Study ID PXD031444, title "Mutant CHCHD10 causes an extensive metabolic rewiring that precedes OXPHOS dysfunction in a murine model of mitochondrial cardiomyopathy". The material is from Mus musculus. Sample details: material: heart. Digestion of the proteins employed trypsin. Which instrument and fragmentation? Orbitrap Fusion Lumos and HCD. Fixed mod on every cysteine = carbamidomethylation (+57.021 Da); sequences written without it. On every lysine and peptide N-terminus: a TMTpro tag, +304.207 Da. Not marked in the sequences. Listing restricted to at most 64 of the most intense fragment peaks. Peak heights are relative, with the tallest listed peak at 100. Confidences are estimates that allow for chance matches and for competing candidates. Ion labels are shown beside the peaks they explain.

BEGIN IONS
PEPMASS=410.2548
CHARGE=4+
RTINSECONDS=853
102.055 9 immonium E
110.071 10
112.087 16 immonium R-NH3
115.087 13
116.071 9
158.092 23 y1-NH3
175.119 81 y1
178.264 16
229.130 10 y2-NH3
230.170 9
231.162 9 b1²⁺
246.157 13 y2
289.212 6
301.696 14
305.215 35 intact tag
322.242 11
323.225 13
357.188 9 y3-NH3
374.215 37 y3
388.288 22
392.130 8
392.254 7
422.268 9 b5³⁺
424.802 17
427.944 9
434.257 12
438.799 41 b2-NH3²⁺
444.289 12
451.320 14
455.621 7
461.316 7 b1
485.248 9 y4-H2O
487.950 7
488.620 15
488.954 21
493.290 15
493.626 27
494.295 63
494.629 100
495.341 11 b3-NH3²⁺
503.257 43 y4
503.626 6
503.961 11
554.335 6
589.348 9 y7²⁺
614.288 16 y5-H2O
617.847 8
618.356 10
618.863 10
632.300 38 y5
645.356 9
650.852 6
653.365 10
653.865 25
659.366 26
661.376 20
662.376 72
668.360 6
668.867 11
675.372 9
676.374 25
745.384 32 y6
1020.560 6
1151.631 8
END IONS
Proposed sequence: RKLEEQAR - 99%
Mods: only the fixed ones; Chemical formula: C58[13C]14H126N18[15N]4O20; Theoretical neutral mass: 1636.9870 Da; Precursor error: +1.9 ppm; Intensity explained: 38%; Cleavages seen: 7 of 7; Protein match: Src substrate cortactin (Cttn, Q60598); Position in protein: 389-396; Species: Mus musculus; Observed mass: 1636.990 Da